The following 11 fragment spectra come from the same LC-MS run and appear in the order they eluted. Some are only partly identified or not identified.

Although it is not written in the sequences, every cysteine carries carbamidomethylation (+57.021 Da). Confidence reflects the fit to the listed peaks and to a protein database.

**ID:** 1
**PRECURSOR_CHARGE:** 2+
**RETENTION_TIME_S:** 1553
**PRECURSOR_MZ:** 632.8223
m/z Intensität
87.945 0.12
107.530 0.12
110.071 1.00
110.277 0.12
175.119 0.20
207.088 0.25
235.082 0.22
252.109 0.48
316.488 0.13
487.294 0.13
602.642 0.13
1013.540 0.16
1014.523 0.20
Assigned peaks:
- y1 +R, 175.12
- y5, 487.29
- y10, 1013.54
- b2 +HN, 252.11
- b2-NH3, 235.08
- imm(H), 110.07
Proposed peptide: HNPTVNDAVAAR
How sure: 90%
Other possibilities: n/a
Modified residues: none
Calculated mass: 1263.6320 Da
Mass error: -1.5 ppm
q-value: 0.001

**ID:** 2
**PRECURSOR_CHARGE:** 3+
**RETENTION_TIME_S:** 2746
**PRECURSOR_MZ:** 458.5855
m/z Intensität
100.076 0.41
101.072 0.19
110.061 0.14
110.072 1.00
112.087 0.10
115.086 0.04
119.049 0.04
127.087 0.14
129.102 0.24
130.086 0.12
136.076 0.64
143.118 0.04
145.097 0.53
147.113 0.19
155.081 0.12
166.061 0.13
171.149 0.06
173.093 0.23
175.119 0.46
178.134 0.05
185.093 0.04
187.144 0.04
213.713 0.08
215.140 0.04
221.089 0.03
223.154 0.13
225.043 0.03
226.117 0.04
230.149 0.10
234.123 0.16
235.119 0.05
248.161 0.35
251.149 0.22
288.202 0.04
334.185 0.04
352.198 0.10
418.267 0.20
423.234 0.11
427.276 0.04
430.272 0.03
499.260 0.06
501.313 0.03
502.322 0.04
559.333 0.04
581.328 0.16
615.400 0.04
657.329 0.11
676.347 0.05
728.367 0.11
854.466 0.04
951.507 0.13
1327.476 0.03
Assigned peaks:
- y1 +K, 147.11
- y2 +T, 248.16
- y4 +GI, 418.27
- y5 +Y, 581.33
- y8 +SSV, 854.47
- y9 +P, 951.51
- b2 +AT, 173.09
- b4 +LH, 423.23
- y1-H2O, 129.10
- y1-NH3, 130.09
- y2-H2O, 230.15
- b2-H2O, 155.08
- b7-H2O, 676.35
- a2, 145.10
- PS internal, 185.09
- TL-CO internal, 187.14
- TL internal, 215.14
- LH-CO internal, 223.15
- HP internal, 235.12
- LH internal, 251.15
- TLH-H2O internal, 334.19
- TLH internal, 352.20
- imm(H), 110.07
- imm(Y), 136.08
Proposed peptide: ATLHPSSVYGITK
How sure: 99%
Other possibilities: n/a
Modified residues: none
Calculated mass: 1372.7351 Da
Mass error: -0.3 ppm
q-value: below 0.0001

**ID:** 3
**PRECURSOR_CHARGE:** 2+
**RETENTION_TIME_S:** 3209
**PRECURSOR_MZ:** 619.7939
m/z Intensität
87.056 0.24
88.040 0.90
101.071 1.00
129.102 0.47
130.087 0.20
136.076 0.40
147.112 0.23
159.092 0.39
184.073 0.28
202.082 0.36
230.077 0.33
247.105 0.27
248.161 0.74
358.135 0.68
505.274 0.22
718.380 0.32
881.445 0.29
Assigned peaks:
- y1 +K, 147.11
- y2 +T, 248.16
- y4 +AW, 505.27
- y6 +VN, 718.38
- y7 +Y, 881.45
- b2 +ND, 230.08
- b3 +Q, 358.14
- y1-H2O, 129.10
- y1-NH3, 130.09
- a1, 87.06
- a2, 202.08
- imm(D), 88.04
- imm(Q), 101.07
- imm(Y), 136.08
- imm(W), 159.09
Proposed peptide: NDQYVNAWTK
How sure: 99%
Other possibilities: n/a
Modified residues: none
Calculated mass: 1237.5728 Da
Mass error: +0.4 ppm
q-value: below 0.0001

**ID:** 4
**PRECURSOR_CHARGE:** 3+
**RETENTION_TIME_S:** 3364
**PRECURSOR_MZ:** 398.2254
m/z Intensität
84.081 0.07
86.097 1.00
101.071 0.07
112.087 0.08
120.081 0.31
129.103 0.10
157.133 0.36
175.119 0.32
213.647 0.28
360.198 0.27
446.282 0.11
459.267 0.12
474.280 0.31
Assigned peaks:
- y1 +R, 175.12
- y3 +GQ, 360.20
- y4 +V, 459.27
- b4, 474.28
- imm(L/I), 86.10
- imm(Q), 101.07
- imm(R-NH3), 112.09
- imm(F), 120.08
Proposed peptide: RGLFLM(+15.99)VGQR
How sure: 90%
Other possibilities: n/a
Modified residues: oxidation on M6
Calculated mass: 1191.6546 Da
Mass error: -0.2 ppm
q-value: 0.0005

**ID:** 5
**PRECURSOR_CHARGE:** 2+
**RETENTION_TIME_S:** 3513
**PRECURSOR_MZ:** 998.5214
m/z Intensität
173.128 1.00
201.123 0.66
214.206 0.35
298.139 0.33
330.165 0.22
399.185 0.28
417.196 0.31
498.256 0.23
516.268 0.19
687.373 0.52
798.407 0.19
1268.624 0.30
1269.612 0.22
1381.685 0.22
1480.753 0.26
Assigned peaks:
- y6, 687.37
- y11, 1268.62
- y12 +L, 1381.69
- y13 +V, 1480.75
- b2 +TV, 201.12
- b3 +E, 330.17
- b4 +S, 417.20
- b5 +V, 516.27
- y7-NH3, 798.41
- b4-H2O, 399.19
- b5-H2O, 498.26
- a2, 173.13
Proposed peptide: TVESVVLSTQHQPDISQK
How sure: 90%
Other possibilities: n/a
Modified residues: none
Calculated mass: 1995.0273 Da
Mass error: +0.5 ppm
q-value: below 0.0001

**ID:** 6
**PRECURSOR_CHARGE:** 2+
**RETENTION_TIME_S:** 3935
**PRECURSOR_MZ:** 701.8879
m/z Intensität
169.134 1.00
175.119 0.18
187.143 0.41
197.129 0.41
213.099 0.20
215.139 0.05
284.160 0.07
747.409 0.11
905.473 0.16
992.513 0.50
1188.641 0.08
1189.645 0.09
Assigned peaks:
- y1 +R, 175.12
- y6, 747.41
- y8 +GT, 905.47
- y9 +S, 992.51
- y11 +PV, 1188.64
- b2 +TI, 215.14
- b2-H2O, 197.13
- a2, 187.14
- PVS internal, 284.16
- y11 M+1, 1189.65
Proposed peptide: TIPVSGTFTPVQR
How sure: 90%
Other possibilities: n/a
Modified residues: none
Calculated mass: 1401.7616 Da
Mass error: -0.3 ppm
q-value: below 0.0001

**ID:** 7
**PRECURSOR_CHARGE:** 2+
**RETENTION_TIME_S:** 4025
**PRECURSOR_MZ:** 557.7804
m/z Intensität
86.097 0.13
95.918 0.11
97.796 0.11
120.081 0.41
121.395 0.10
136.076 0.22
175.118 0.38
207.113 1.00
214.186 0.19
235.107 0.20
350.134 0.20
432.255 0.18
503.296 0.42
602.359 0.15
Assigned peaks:
- y1 +R, 175.12
- y4 +GSL, 432.26
- y5 +A, 503.30
- y6 +V, 602.36
- b2 +SF, 235.11
- b3 +D, 350.13
- a2, 207.11
- imm(L/I), 86.10
- imm(F), 120.08
- imm(Y), 136.08
Proposed peptide: SFDYVAGSLR
How sure: 99%
Other possibilities: n/a
Modified residues: none
Calculated mass: 1113.5455 Da
Mass error: +0.7 ppm
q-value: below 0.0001

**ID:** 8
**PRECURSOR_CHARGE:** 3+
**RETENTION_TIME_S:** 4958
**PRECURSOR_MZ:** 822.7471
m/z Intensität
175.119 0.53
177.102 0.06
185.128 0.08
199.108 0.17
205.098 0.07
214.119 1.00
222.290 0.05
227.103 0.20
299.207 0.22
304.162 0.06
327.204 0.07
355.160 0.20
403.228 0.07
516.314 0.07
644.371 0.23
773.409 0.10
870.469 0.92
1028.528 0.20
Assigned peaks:
- y1 +R, 175.12
- y2 +E, 304.16
- y3 +V, 403.23
- y4 +I, 516.31
- y5 +Q, 644.37
- y6 +E, 773.41
- y7 +P, 870.47
- y9 +GT, 1028.53
- b3 +AAA, 214.12
- b4 +I, 327.20
- a4, 299.21
- GF-CO internal, 177.10
- AI internal, 185.13
- TP internal, 199.11
- GF internal, 205.10
- PE internal, 227.10
- PEQ internal, 355.16
Proposed peptide: AAAIESDYRGSLGFGTPEQIVER
How sure: 90%
Other possibilities: n/a
Modified residues: none
Calculated mass: 2465.2187 Da
Mass error: +0.3 ppm
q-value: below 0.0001

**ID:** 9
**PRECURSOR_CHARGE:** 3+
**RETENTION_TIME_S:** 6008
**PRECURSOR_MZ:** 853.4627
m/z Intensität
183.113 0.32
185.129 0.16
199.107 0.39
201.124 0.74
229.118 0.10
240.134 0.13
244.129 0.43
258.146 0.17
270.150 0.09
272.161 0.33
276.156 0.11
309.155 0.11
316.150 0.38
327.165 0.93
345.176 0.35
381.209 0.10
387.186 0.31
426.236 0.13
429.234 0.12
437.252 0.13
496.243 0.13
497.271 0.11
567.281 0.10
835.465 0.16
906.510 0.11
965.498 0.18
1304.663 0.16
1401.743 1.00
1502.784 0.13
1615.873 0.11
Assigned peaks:
- y2 +EK, 276.16
- y4 +GY, 496.24
- y5 +A, 567.28
- y9, 965.50
- y12 +PNK, 1304.66
- y13 +P, 1401.74
- y14 +T, 1502.78
- y15 +L, 1615.87
- b3 +SGV, 244.13
- b4 +T, 345.18
- y2-H2O, 258.15
- y7-H2O++, 381.21
- b4-H2O, 327.17
- b5-H2O, 426.24
- b6-H2O, 497.27
- VT-H2O internal, 183.11
- AL internal, 185.13
- TP internal, 199.11
- VT internal, 201.12
- DI internal, 229.12
- TVA internal, 272.16
- PPN internal, 309.16
- LSD internal, 316.15
- ALSD internal, 387.19
- LSDI internal, 429.23
- PPNK internal, 437.25
Proposed peptide: SGVTVALSDILTPPNKGEIVAGYEK
How sure: 90%
Other possibilities: n/a
Modified residues: none
Calculated mass: 2557.3639 Da
Mass error: +0.9 ppm
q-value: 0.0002

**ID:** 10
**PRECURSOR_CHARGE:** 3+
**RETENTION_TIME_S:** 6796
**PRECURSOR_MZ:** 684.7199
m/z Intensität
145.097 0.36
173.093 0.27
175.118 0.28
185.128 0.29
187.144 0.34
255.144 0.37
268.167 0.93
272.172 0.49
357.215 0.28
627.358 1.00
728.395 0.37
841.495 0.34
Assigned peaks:
- y1 +R, 175.12
- y2 +P, 272.17
- y6, 627.36
- y7 +T, 728.40
- y8 +L, 841.50
- b2 +AT, 173.09
- b4 +LA, 357.22
- y2-NH3, 255.14
- b3-H2O, 268.17
- a2, 145.10
- LA internal, 185.13
Proposed peptide: ATLALLDRLEDLTGAQVPR
How sure: 90%
Other possibilities: n/a
Modified residues: none
Calculated mass: 2051.1375 Da
Mass error: +0.2 ppm
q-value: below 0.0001

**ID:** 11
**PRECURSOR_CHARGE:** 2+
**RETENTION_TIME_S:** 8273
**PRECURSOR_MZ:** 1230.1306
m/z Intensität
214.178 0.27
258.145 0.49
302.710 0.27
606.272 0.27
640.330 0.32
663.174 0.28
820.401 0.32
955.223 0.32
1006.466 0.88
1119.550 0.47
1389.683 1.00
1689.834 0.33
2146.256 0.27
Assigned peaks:
- y5, 606.27
- y7 +TL, 820.40
- y9 +GE, 1006.47
- y10 +I, 1119.55
- y13 +GNV, 1389.68
- y2-NH3, 258.15
- b7-H2O, 640.33
Proposed peptide: SEVGTLALDLAGNVIGETLTDDQK
How sure: 60%
Other possibilities: n/a

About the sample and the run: Species sampled: Microbacterium sp. LEw-1055. Digestion was done with trypsin. Instrument = Q Exactive HF.